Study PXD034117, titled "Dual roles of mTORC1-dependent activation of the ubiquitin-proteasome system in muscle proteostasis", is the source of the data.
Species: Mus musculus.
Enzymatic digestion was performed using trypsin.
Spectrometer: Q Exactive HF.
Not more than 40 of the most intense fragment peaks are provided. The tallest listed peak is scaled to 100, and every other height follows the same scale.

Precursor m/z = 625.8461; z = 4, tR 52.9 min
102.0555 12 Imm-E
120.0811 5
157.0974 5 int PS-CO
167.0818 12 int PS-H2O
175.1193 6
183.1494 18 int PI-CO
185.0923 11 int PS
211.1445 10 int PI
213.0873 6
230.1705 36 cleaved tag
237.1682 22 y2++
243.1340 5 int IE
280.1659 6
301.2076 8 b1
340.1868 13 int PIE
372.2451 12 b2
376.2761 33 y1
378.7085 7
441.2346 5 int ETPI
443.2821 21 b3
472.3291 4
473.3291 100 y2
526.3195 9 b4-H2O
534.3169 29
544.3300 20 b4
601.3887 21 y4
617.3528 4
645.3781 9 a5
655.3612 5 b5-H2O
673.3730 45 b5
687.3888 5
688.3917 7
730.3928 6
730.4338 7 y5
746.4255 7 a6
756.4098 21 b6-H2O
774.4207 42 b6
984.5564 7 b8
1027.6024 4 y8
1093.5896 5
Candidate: (+229.16)-AAATETPIETSTAPSLEGAPK(+229.16)
Estimated confidence: almost certain
Modified residues: a TMT 6/10/11-plex tag on the N-terminus and a TMT 6/10/11-plex tag on K21
Theoretical neutral mass: 2499.3474 Da
Error: +3.2 ppm
Backbone bonds with an ion: 12 of 20
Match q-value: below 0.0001
Order taken from the database: P7-I8, E9-A13, P14-L16, G18-A19